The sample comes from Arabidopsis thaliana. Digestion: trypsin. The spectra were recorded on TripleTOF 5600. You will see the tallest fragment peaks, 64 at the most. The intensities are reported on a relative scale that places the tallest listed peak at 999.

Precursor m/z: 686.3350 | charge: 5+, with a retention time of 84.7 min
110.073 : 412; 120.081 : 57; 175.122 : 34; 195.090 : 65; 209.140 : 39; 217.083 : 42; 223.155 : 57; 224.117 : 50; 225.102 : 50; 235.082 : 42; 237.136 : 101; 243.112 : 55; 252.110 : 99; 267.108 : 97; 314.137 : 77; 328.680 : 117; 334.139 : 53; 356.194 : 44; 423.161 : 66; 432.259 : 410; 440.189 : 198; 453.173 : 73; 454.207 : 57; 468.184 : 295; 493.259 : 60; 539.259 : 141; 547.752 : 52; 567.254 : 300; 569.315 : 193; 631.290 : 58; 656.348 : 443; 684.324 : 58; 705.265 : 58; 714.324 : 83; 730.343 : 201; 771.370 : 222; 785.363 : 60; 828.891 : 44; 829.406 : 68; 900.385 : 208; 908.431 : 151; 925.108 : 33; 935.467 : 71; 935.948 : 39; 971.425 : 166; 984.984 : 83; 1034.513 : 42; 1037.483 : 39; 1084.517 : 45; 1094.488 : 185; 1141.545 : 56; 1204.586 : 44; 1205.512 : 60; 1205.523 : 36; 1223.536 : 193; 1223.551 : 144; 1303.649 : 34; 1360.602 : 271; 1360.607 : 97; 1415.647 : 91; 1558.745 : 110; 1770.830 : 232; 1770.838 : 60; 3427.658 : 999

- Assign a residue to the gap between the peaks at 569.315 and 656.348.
  Spacing 87.033 -> serine (S), residue mass 87.032.

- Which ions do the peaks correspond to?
  175.122 [y1]; 432.259 [y4]; 569.315 [y5]; 656.348 [y6]; 328.680 [y6^2]; 771.370 [y7]; 908.431 [y8]; 1037.483 [y9]; 1094.488 [y10]; 547.752 [y10^2]; 1223.536 [y11]; 1360.602 [y12]; 454.207 [y12^3]; 730.343 [y13^2]; 1558.745 [y14]; 829.406 [y15^2]; 217.083 [b2]; 468.184 [b4]; 567.254 [b5]; 714.324 [b6]; 785.363 [b7]; 900.385 [b8]; 971.425 [b9]; 1084.517 [b10]; 1141.545 [b11]; 1415.647 [b13]; 828.891 [b15^2]; 1770.830 [b16]; 935.467 [b17^2]; 984.984 [b18^2]; 1034.513 [b19^2]; 1205.523 [y11-H2O]; 631.290 [b12-NH3^2]; 440.189 [a4]; 539.259 [a5]; 195.090 [int(GH)]; 209.140 [int(HV-CO)]; 237.136 [int(HV)]; 252.110 [int(NH)]; 267.108 [int(HE)]; 334.139 [int(FAD)]; 356.194 [int(IQN)]; 453.173 [int(HEGE)]; 110.073 [Imm-H]; 120.081 [Imm-F]

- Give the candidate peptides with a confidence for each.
  - SENHVFADAIGHHIQNVVVHEGEHDSHGSIR (prob. 90%)

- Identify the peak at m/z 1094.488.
  The identity of the m/z 1094.488 peak is y10: the last 10 residues (GEHDSHGSIR), charge 1+.

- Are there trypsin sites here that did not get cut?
  Count: 0.

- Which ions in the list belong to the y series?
  y1, y4, y5, y6, y7, y8, y9, y10, y11, y12, y13, y14 and y15.